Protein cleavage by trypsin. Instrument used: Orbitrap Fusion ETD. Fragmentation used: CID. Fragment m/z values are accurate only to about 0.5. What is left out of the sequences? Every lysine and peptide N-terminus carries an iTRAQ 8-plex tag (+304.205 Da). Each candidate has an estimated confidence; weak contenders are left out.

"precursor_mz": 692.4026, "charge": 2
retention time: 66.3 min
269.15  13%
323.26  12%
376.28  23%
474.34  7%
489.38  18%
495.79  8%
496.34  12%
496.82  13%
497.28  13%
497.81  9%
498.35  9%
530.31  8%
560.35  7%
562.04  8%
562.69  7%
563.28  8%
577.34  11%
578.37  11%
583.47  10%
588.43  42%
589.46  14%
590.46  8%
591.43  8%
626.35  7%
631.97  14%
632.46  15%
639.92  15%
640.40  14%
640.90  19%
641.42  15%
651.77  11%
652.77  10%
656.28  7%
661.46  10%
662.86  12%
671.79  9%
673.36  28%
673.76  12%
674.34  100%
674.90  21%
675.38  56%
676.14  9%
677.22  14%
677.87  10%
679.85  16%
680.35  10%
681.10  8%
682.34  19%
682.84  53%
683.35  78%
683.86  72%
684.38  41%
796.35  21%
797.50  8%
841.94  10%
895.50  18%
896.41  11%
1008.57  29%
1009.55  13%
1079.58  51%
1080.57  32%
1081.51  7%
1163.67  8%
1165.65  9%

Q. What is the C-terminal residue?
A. Residue: arginine (R).

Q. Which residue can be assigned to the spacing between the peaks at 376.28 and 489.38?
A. The peaks are 113.10 apart, matching leucine or isoleucine (L/I) with residue mass 113.08.

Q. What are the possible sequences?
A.
#1 ALVNQLHER	fairly high, 95%

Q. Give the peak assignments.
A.
683.35	parent-18^2
588.43	b3
1008.57	y8
376.28	b1
796.35	y6
682.34	y5
489.38	b2
895.50	y7
589.46	b3 M+1
1009.55	y8 M+1
896.41	y7 M+1
797.50	y6 M+1
560.35	a3

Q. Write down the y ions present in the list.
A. y5, y6, y7 and y8.

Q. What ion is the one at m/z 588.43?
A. m/z 588.43 is assigned as b3, that is, the first 3 residues (ALV), charge 1+.